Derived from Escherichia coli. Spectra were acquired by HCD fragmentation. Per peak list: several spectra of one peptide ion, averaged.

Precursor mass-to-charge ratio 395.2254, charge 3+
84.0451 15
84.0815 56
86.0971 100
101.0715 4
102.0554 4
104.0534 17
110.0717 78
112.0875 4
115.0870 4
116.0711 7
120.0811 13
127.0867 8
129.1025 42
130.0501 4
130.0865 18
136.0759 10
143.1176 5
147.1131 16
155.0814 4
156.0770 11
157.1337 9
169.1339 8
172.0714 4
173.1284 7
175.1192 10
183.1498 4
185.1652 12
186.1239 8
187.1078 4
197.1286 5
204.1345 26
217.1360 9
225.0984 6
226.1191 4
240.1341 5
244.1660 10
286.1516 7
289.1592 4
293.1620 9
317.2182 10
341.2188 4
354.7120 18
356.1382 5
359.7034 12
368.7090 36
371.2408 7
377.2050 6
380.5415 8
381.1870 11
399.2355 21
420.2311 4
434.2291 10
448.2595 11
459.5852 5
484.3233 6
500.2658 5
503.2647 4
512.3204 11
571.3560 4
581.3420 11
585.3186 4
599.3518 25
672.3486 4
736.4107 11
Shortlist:
#1 RELLSHMIGK	confident, 99%
Modifications: none
Formula: C51H90N16O14S
Protein match: ATP-dependent RNA helicase RhlE (rhlE, P25888)
Protein's organism: Escherichia coli
Order not shown by the fragments: R1-E2
Annotation:
immonium E-H2O 84.0451
immonium K-NH3 84.0815
immonium L/I 86.0971
immonium E 102.0554
immonium M 104.0534
immonium H 110.0717
immonium R-NH3 112.0875
y1-H2O 129.1025
y1-NH3 130.0865
y1 147.1131
y2-H2O 186.1239
y2-NH3 187.1078
y2 204.1345
int SH 225.0984
b2 286.1516
y5++ 293.1620
y3 317.2182
int SHM 356.1382
b6-H2O++ 359.7034
b6++ 368.7090
a3 371.2408
b3 399.2355
b7++ 434.2291
y4 448.2595
a4 484.3233
b4 512.3204
a5 571.3560
b5-H2O 581.3420
y5 585.3186
b5 599.3518
y6 672.3486
b6 736.4107